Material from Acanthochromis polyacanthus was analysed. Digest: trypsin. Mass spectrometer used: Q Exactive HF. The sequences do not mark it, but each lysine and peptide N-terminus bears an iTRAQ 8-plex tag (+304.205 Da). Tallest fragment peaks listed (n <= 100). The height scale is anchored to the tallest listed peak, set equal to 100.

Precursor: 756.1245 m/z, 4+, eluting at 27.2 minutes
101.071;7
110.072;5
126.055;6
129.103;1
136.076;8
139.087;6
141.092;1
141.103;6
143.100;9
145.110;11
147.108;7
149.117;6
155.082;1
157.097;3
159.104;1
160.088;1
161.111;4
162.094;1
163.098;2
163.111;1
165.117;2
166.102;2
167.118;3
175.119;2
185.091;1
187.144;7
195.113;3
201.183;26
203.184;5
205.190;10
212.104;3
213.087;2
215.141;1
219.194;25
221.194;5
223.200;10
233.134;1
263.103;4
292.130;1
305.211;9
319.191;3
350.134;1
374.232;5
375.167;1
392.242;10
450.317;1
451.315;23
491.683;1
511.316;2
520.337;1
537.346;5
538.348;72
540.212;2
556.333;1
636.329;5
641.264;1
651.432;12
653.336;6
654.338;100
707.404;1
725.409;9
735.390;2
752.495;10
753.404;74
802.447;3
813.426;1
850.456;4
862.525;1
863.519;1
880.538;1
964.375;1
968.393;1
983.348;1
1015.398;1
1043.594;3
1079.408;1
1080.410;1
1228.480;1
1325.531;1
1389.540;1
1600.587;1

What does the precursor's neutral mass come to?
It is 3020.469 Da, since (m/z − 1.00728) × 4 gives that value.

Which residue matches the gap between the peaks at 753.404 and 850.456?
They sit 97.052 apart, and that matches proline (P) (residue mass 97.053).

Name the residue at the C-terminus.
Lysine, written K.

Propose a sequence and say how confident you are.
SFDVPPPSM(ox)DEGHDFYQTISK (confidence 99%)

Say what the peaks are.
101.071 (immonium Q) | 110.072 (immonium H) | 136.076 (immonium Y) | 157.097 (internal PS-CO) | 167.118 (internal PP-CO) | 185.091 (internal PS) | 195.113 (internal PP) | 263.103 (internal FD) | 292.130 (internal YQ) | 305.211 (whole tag) | 392.242 (b1) | 451.315 (y1) | 511.316 (a2) | 520.337 (y2-H2O) | 538.348 (y2) | 636.329 (b3-H2O) | 651.432 (y3) | 654.338 (b3) | 725.409 (a4) | 735.390 (b4-H2O) | 753.404 (b4) | 850.456 (b5) | 862.525 (y5-H2O) | 863.519 (y5-NH3) | 880.538 (y5) | 1043.594 (y6)

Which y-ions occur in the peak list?
y1, y2, y3, y5 and y6.

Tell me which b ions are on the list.
b1, b3, b4 and b5.

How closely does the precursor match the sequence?
The calculated m/z is 756.1245, so the error is +0.1 ppm.

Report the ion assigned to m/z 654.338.
The peak at m/z 654.338 comes from b3, that is, the first 3 residues (SFD), charge 1+.